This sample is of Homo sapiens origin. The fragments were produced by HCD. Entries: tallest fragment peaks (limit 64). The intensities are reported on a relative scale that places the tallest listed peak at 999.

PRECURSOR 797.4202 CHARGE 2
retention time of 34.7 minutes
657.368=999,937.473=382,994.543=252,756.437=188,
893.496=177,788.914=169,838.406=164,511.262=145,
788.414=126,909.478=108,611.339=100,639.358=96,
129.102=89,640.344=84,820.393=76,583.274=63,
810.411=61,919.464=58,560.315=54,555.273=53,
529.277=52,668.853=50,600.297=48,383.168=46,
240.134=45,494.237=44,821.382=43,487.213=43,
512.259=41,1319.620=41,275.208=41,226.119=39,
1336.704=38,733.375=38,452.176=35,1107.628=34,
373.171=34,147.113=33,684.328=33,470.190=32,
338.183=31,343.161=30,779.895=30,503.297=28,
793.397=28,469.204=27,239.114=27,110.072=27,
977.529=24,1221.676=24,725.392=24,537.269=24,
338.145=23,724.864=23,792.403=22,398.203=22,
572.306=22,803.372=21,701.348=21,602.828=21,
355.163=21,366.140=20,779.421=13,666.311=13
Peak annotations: {"Imm-H": 110.072, "y1-H2O": 129.102, "y1": 147.113, "internal-TH": 239.114, "b3-H2O": 240.134, "y2": 275.208, "internal-THV": 338.183, "internal-LDN": 343.161, "b4-H2O": 355.163, "b4": 373.171, "internal-PGGGN": 383.168, "b5-H2O": 469.204, "b5-NH3": 470.190, "b5": 487.213, "y5": 503.297, "internal-PGGGNK": 511.262, "b11-H2O(2+)": 537.269, "y6": 560.315, "a6": 572.306, "b6-NH3": 583.274, "b6": 600.297, "y12-NH3(2+)": 602.828, "y12(2+)": 611.339, "y7-NH3": 640.344, "y7": 657.368, "y13(2+)": 668.853, "b7": 701.348, "y14(2+)": 725.392, "y8": 756.437, "precursor-H2O(2+)": 788.414, "precursor-NH3(2+)": 788.914, "a8": 810.411, "b8-H2O": 820.393, "b8-NH3": 821.382, "b8": 838.406, "y9": 893.496, "a9": 909.478, "b9-H2O": 919.464, "b9": 937.473, "y10": 994.543, "y11": 1107.628, "y12": 1221.676, "y13": 1336.704}
Match: GSLDNITHVPGGGNKK
ID confidence: 0.99
Not ruled out: nothing close
PTMs: none; Formula: C67H112N22O23; Precursor error: -0.8 ppm; Explained intensity: 85%; Cleavages seen: 12 of 15; From protein: Microtubule-associated protein tau (MAPT, P10636); Position in protein: 672-687; Precursor neutral mass: 1592.826 Da